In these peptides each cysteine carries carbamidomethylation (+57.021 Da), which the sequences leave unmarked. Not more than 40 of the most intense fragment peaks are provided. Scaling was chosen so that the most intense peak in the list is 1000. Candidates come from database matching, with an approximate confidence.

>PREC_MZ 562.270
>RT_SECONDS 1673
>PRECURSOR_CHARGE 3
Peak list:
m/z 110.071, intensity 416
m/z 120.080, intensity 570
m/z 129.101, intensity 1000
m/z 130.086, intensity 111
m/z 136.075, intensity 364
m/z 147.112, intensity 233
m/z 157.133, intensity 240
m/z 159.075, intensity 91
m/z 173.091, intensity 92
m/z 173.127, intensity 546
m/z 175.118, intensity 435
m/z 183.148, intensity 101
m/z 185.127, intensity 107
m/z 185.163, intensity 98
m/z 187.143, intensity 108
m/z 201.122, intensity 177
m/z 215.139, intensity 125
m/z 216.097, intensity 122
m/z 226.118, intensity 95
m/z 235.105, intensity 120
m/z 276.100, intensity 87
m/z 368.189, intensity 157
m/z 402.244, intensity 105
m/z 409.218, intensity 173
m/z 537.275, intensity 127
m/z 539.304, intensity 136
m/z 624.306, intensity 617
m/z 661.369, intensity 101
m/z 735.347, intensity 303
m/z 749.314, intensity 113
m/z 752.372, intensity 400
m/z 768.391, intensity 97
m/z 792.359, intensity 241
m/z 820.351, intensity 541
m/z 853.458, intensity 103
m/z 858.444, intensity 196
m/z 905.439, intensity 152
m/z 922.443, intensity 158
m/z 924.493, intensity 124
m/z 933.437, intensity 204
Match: GDADRFSALQSQYAR
P(correct): 99%
Runners-up: -
Elemental formula: C71H109N23O25
Share of listed intensity explained: 53%
Cleavages seen: 7 of 14
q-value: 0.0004
Peak annotations: y1+ = 175.12, y3+ = 409.22, y4+ = 537.28, y5+ = 624.31, y6+ = 752.37, b7+ = 749.31, b8+ = 820.35, b9+ = 933.44, y6-NH3+ = 735.35, a3+ = 216.10, a8+ = 792.36, a9+ = 905.44, internal AL-CO = 157.13, internal SA = 159.08, internal AL = 185.13, internal FS = 235.11, immonium F = 120.08, immonium Y = 136.08
Likely co-fragmented peptide: SDKPIGHLFAAGEATGGVHGAVR (4+, m/z 562.54): y4+ = 402.24, y5+ = 539.30, y9+ = 853.46, y10+ = 924.49

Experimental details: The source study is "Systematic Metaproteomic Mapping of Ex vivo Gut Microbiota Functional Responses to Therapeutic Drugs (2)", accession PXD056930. Sample details: organism: human gut metagenome; material: feces (ex vivo cultured gut microbiota). Digestion enzyme: trypsin. Peptides were fragmented with HCD and the spectra were recorded on Orbitrap Exploris 480.